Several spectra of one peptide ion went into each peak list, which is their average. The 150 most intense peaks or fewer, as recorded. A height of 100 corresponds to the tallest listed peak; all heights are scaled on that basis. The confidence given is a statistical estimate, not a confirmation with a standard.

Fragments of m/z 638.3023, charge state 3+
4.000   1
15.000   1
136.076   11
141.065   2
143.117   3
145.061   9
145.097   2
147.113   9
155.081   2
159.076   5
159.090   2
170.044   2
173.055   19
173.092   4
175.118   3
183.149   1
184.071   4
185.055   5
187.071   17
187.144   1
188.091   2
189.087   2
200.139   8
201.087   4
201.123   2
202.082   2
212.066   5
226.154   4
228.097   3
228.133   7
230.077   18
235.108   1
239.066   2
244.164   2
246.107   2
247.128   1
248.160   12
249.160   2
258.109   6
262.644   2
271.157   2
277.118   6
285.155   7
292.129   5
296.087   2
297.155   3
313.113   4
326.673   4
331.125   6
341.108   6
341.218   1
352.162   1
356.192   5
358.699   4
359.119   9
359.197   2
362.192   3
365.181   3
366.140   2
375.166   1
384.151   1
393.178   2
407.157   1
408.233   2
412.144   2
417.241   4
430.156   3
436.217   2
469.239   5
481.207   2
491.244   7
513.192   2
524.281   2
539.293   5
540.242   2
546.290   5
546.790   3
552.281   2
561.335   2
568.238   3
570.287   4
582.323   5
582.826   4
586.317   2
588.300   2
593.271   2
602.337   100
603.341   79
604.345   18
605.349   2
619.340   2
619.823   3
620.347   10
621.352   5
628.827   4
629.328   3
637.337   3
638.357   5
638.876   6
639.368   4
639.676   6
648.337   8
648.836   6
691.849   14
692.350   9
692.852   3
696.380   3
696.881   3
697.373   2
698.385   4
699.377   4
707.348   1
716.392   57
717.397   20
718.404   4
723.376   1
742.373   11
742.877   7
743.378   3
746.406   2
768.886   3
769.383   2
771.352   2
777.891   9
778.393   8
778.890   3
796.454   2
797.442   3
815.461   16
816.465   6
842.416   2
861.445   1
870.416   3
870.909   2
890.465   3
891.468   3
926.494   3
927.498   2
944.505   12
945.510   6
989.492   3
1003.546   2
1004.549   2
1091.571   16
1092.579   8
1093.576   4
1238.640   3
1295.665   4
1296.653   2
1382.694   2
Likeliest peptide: N[Deamidated]GGEATSGFFEVPKNETK (prob. 0.99)
Chemical formula: C83H125N21O31
Theoretical neutral mass: 1911.8850 Da
Intensity explained: 53%
Cleavages seen: 15 of 17
Species: Escherichia coli
Residues whose order the peaks leave open: N1-G2, N15-E16
Assigned peaks: 147.113: y1, 248.160: y2, 491.244: y4, 619.340: y5, 716.392: y6, 358.699: y6²⁺, 815.461: y7, 408.233: y7²⁺, 944.505: y8, 1091.571: y9, 546.290: y9²⁺, 1238.640: y10, 619.823: y10²⁺, 1295.665: y11, 648.337: y11²⁺, 1382.694: y12, 691.849: y12²⁺, 742.373: y13²⁺, 777.891: y14²⁺, 842.416: y15²⁺, 173.055: b2, 230.077: b3, 359.119: b4, 430.156: b5, 359.197: y3-H2O, 698.385: y6-H2O, 797.442: y7-H2O, 926.494: y8-H2O, 768.886: y14-H2O²⁺, 212.066: b3-H2O, 341.108: b4-H2O, 412.144: b5-H2O, 513.192: b6-H2O, 145.061: a2, 202.082: a3, 331.125: a4, 145.097: int. AT-CO, 155.081: int. AT-H2O, 159.076: int. GE-CO, 173.092: int. AT, 187.071: int. GE, 189.087: int. TS, 201.087: int. EA, 226.154: int. PK, 228.097: int. TSG-H2O, 246.107: int. TSG, 258.109: int. GEA, 277.118: int. FE, 292.129: int. SGF, 352.162: int. GFF, 393.178: int. TSGF, 469.239: int. PKNE, 481.207: int. GFFE, 570.287: int. PKNET, 249.160: y2 M+1, 546.790: y9²⁺ M+1, 648.836: y11²⁺ M+1, 692.350: y12²⁺ M+1, 692.852: y12²⁺ M+2, 699.377: y6-H2O M+1, 717.397: y6 M+1, 718.404: y6 M+2, 742.877: y13²⁺ M+1, 743.378: y13²⁺ M+2, 769.383: y14-H2O²⁺ M+1, 778.393: y14²⁺ M+1, 778.890: y14²⁺ M+2, 816.465: y7 M+1, 927.498: y8-H2O M+1, 945.510: y8 M+1, 1092.579: y9 M+1, 1093.576: y9 M+2, 1296.653: y11 M+1

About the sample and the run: Sample species: Escherichia coli. Fragmentation technique: HCD.